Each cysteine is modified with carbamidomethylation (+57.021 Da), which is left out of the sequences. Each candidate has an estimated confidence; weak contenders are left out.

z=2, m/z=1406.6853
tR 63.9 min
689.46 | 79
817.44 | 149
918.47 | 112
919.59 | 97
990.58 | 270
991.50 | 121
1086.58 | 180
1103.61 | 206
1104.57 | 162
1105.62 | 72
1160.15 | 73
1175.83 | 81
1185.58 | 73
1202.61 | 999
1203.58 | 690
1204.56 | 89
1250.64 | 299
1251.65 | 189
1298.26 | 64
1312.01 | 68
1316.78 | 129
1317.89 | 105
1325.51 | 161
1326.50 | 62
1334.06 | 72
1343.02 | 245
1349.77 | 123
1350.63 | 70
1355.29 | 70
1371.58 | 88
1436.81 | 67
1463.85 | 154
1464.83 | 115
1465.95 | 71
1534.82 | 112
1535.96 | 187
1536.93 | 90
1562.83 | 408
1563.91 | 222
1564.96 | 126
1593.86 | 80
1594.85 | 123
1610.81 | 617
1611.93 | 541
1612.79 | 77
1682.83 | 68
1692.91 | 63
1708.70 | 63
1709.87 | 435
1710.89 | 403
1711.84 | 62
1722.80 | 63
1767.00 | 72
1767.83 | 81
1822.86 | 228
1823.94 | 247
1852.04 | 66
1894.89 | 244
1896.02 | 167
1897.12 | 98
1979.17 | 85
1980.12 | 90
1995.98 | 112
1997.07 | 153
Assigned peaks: b11 (1202.61) | b11 isotope (1203.58) | y15 (1610.81) | y15 isotope (1611.93) | b15 (1709.87) | b14 (1562.83) | b15 isotope (1710.89) | y12 (1250.64) | b9 (990.58) | y17 isotope (1823.94) | y24++ (1343.02) | b17 (1894.89) | y17 (1822.86) | b14 isotope (1563.91) | y11 (1103.61) | y12 isotope (1251.65) | y11-NH3 (1086.58) | b17 isotope (1896.02) | y11 isotope (1104.57) | b13 (1463.85) | b18 isotope (1997.07) | y8 or b8-NH3 (817.44) | b12 (1316.78) | y13 (1349.77) | b9 isotope (991.50) | b13 isotope (1464.83) | a14 (1534.82) | b18 (1995.98) | y9 (918.47) | b12 isotope (1317.89) | b16 isotope (1767.83) | y15-NH3 (1593.86) | y6 (689.46) | b11-NH3 (1185.58) | b16 (1767.00) | y13 isotope (1350.63) | b24++ (1298.26) | y16-NH3 (1708.70) | b15-NH3 (1692.91)
Leading candidate: AGPYGQIFRPDNFVFGQTGAGNNWAK (confidence 99%)
Modified residues: none | Formula: C129H182N36O36 | Precursor mass error: +1.5 ppm

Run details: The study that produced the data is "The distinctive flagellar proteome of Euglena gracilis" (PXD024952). The sample originates from Euglena gracilis. Recorded for this sample: strain: Z1; medium: Hutner's medium; material: flagellar fraction. The digesting enzyme was trypsin. Recorded with CID fragmentation (instrument: LTQ Orbitrap Velos). Fragment masses are of low resolution, good to about 0.5 m/z.